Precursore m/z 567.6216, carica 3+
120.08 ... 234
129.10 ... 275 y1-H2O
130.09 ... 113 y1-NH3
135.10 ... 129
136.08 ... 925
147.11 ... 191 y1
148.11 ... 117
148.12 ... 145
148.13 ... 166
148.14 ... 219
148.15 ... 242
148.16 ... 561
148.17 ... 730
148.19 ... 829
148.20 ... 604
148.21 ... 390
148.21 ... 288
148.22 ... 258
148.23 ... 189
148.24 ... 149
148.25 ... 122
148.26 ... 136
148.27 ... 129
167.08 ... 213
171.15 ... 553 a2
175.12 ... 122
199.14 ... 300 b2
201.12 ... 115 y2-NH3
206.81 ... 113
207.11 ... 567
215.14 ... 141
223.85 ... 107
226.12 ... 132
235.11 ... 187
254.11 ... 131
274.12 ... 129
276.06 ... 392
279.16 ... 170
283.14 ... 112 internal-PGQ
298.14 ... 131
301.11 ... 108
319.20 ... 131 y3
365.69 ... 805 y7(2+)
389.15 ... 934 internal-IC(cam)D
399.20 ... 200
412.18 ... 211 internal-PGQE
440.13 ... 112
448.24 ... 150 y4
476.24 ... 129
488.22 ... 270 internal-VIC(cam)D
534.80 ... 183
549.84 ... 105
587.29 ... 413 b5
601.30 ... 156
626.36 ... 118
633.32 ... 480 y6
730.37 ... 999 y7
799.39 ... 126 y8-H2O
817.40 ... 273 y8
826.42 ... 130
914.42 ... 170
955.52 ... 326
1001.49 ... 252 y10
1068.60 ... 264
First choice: VVIC(cam)DLPSSPGQETAK
Match confidence: 0.99
Modified residues: carbamidomethylation on C4 | Theoretical neutral mass: 1699.8451 Da | Share of listed intensity explained: 38% | Backbone bonds with an ion: 9 of 15 | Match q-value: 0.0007 | Precursor neutral mass: 1699.843 Da

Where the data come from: Digested with trypsin. Acquired on Orbitrap Fusion.